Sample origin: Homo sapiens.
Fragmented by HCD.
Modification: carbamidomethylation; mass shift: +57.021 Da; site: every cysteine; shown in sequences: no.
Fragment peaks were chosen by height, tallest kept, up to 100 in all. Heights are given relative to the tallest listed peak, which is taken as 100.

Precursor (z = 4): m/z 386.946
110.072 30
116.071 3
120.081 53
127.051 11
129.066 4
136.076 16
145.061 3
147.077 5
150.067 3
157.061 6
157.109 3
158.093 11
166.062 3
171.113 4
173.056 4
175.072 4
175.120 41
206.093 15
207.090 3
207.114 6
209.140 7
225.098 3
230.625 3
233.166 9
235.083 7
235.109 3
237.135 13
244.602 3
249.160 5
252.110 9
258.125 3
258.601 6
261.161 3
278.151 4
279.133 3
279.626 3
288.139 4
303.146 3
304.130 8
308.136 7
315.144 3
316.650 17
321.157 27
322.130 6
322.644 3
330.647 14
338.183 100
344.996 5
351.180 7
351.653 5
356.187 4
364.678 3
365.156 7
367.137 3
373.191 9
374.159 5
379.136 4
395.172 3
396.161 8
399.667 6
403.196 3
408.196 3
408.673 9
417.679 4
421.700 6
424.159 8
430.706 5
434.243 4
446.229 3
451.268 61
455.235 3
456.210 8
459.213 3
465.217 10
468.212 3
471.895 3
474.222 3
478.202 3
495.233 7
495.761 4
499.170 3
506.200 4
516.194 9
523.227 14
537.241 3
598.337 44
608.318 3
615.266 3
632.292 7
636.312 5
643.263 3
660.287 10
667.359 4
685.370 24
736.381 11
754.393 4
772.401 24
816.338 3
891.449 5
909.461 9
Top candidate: LGDNHVHSSFIYR
Assignment confidence: 99%
Mods: none; Monoisotopic mass: 1543.7532 Da; Backbone bonds with an ion: 9 of 12; Protein match: Bone morphogenetic protein 5 (BMP5, P22003); Taxon: Homo sapiens; Precursor neutral mass: 1543.755 Da; Residues the ladder does not order: L1-G2, D3-H5
Annotation:
110.072  H immonium
120.081  F immonium
136.076  Y immonium
145.061  int(GD-CO)
147.077  int(SS-CO)
157.061  int(SS-H2O)
157.109  y1-H2O+
158.093  y1-NH3+
171.113  b2+
173.056  int(GD)
175.072  int(SS)
175.120  y1+
207.090  int(HS-H2O)
207.114  int(SF-CO)
209.140  int(HV-CO)
225.098  int(HS)
233.166  int(FI-CO)
235.109  int(SF)
237.135  int(HV)
252.110  int(NH)
261.161  int(FI)
321.157  y2-NH3+
338.183  y2+
351.180  int(NHV)
367.137  int(DNH)
421.700  b8-H2O++
424.159  int(GDNH)
430.706  b8++
434.243  y3-NH3+
446.229  y7-H2O++
451.268  y3+
455.235  y7++
465.217  b9-H2O++
474.222  b9++
495.761  y8-H2O++
537.241  b5+
598.337  y4+
608.318  a6+
636.312  b6+
667.359  y5-H2O+
685.370  y5+
754.393  y6-H2O+
772.401  y6+
891.449  y7-H2O+
909.461  y7+